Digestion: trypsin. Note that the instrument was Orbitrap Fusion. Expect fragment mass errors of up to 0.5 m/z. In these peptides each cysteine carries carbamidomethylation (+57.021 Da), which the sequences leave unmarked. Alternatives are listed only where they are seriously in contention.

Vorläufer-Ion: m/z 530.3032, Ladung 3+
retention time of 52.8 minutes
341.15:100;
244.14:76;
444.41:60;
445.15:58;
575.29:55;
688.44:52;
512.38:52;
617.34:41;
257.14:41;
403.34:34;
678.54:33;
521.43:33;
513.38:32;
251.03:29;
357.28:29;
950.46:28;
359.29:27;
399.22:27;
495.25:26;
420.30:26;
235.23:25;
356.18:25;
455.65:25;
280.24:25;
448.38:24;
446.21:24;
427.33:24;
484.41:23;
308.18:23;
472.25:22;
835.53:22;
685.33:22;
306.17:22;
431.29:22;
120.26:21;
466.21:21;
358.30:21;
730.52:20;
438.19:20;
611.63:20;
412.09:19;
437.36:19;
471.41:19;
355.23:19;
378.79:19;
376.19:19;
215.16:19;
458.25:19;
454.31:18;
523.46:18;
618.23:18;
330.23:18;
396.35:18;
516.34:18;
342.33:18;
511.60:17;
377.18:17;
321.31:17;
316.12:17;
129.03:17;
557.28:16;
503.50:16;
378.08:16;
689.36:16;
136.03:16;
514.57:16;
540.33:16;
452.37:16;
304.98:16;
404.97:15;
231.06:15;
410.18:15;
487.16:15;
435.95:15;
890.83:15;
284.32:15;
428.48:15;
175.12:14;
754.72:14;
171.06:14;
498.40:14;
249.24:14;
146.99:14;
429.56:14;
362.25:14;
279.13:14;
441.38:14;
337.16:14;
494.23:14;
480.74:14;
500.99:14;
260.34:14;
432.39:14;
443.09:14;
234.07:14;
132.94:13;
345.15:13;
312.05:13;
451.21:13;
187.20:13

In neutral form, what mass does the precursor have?
The calculation (m/z − 1.00728) × 3 returns 1587.888 Da.

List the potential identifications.
AGQVIAVDFIESVIK
Certainty: confident

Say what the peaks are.
y3 359.29 | y5 575.29 | y6 688.44 | y7 835.53 | y8 950.46 | y11 2+ 617.34 | b2 129.03 | b3 257.14 | b4 356.18 | b6 540.33 | b9 2+ or b5-H2O 451.21 | y6 isotope 689.36

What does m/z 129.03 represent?
m/z 129.03 is labelled b2, which refers to the first 2 residues (AG), charge 1+.